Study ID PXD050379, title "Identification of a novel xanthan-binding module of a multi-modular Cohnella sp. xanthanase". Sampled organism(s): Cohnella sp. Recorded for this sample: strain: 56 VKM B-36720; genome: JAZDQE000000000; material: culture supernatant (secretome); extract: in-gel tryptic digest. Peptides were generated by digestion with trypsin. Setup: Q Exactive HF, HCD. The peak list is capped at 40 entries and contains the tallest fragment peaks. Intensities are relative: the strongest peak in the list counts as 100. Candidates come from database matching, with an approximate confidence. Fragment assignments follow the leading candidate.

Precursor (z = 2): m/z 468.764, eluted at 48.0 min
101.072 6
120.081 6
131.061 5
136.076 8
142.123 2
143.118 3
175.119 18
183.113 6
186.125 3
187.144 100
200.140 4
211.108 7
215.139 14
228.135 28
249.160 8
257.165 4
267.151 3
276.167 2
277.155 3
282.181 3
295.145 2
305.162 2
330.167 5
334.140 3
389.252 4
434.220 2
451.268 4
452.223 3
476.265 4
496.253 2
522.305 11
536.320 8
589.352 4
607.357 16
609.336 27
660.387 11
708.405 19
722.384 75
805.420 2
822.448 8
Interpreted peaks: 175.119 -> y1 +R, 276.167 -> y2 +T, 389.252 -> y3 +L, 536.320 -> y4 +F, 607.357 -> y5 +A, 722.384 -> y6 +D, 215.139 -> b2 +TI, 330.167 -> b3 +D, 589.352 -> y5-18, 187.144 -> a2, 334.140 -> internal DAF, 120.081 -> imm(F)
Peptide call: TIDAFLTR - 99%
Molecular formula: C42H69N11O13; Theoretical neutral mass: 935.5076 Da; Matched intensity: 57%; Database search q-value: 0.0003; Residues the ladder does not order: T1-I2